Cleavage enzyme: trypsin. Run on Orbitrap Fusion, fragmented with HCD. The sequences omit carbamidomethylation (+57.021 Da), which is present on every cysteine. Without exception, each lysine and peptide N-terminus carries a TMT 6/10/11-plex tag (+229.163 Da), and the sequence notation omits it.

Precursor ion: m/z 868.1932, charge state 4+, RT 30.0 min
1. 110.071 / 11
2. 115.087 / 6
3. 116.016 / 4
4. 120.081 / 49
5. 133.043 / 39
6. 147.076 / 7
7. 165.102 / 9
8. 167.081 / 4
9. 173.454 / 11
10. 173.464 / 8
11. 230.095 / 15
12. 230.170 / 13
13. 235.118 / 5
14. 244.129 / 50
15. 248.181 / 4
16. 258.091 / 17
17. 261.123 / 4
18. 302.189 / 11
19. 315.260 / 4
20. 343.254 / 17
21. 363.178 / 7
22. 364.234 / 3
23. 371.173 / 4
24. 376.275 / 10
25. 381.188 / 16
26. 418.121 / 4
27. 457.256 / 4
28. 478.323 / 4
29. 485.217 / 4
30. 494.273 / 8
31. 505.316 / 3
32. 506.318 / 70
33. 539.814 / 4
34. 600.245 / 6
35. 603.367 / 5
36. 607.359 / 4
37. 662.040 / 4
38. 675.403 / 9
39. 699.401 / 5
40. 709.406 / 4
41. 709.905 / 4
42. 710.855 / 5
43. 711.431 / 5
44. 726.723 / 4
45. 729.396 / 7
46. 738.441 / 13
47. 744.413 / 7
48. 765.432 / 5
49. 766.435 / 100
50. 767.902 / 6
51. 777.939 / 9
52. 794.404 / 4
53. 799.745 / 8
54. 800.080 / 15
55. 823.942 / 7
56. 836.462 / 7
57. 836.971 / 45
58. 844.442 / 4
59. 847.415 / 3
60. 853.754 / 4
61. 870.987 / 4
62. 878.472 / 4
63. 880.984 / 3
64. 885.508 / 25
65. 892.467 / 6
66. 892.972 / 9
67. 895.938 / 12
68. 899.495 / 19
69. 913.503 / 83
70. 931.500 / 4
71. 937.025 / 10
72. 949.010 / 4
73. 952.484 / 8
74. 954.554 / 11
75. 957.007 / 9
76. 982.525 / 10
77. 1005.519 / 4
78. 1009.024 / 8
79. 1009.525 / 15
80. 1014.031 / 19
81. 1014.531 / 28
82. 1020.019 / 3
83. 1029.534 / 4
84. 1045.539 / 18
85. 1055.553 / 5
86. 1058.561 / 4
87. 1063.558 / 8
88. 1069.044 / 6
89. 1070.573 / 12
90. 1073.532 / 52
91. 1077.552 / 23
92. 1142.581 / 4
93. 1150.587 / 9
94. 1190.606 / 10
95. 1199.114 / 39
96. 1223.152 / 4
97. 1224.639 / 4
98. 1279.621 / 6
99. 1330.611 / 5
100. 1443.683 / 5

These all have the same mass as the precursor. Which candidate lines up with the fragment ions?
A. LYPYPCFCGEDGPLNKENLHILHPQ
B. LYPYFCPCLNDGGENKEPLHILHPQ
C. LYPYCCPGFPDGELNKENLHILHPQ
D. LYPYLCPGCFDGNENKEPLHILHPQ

B
Looking at matched b and y ions, we get 13 for A, 22 for B, 10 for C and 13 for D.

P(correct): 99%
Peak annotations:
* 110.07 = imm. H
* 120.08 = imm. F
* 133.04 = imm. C(cam)
* 147.08 = y1
* 230.10 = internal CP-CO
* 230.17 = intact tag
* 235.12 = internal HP
* 244.13 = y2
* 258.09 = internal CP
* 261.12 = internal YP
* 315.26 = a1
* 343.25 = b1
* 363.18 = y3-H2O
* 364.23 = internal LHI
* 371.17 = internal PCL
* 381.19 = y3
* 418.12 = internal CPC
* 478.32 = a2
* 485.22 = internal PCLN
* 494.27 = y4
* 506.32 = b2
* 600.25 = internal PCLND
* 603.37 = b3
* 607.36 = y5
* 711.43 = internal PLHILH
* 738.44 = a4
* 744.41 = y6
* 766.44 = b4
* 799.75 = y19+++
* 800.08 = y19+++ isotope
* 870.99 = y13++
* 885.51 = a5
* 899.50 = y14++
* 913.50 = b5
* 954.55 = y8
* 957.01 = y15++
* 1005.52 = y16-NH3++
* 1014.03 = y16++
* 1014.53 = y16++ isotope
* 1045.54 = a6
* 1070.57 = y17++
* 1073.53 = b6
* 1150.59 = y18++
* 1190.61 = y19-NH3++
* 1199.11 = y19++
* 1330.61 = b8